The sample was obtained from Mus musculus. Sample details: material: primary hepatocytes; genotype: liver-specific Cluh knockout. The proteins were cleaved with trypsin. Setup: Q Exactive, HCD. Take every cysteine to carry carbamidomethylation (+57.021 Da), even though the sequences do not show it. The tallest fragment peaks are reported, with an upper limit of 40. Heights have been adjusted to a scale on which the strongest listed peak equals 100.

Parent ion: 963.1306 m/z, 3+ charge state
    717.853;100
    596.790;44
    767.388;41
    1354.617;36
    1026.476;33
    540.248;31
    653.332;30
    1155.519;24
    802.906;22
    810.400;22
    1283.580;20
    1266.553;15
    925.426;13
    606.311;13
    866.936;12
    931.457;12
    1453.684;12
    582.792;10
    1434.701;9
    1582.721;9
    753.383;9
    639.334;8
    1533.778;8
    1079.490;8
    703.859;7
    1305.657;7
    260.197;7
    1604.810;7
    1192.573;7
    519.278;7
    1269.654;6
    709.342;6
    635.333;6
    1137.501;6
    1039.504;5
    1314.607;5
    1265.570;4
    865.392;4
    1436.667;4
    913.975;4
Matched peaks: {"260.197": "y2 +LK", "519.278": "y5 +GSD", "606.311": "y6 +S", "753.383": "y7 +F", "810.400": "y8 +G", "925.426": "y9 +D", "1026.476": "y10 +T", "1155.519": "y11 +E", "1283.580": "y12 +Q", "1354.617": "y13 +A", "1453.684": "y14 +V", "1582.721": "y15 +E", "865.392": "b7", "1079.490": "b9 +VD", "540.248": "b9^2+", "1192.573": "b10 +L", "596.790": "b10^2+", "1305.657": "b11 +L", "653.332": "b11^2+", "1434.701": "b12 +E", "717.853": "b12^2+", "1533.778": "b13 +V", "767.388": "b13^2+", "1604.810": "b14 +A", "802.906": "b14^2+", "866.936": "b15^2+ +Q", "931.457": "b16^2+ +E", "1039.504": "b18^2+ +TD", "1314.607": "b24^2+", "1137.501": "y11-18", "1265.570": "y12-18", "1266.553": "y12-17", "1436.667": "y14-17", "709.342": "b12-17^2+"}
Possible identities:
  NENVDRHVDLLEVAQETDGFSGSDLK: very strong
Explained intensity: 93%; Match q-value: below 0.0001; Species: Mus musculus; Measured neutral mass: 2886.370 Da; Order taken from the database: N1-H7, V8-D9, G22-D24, L25-K26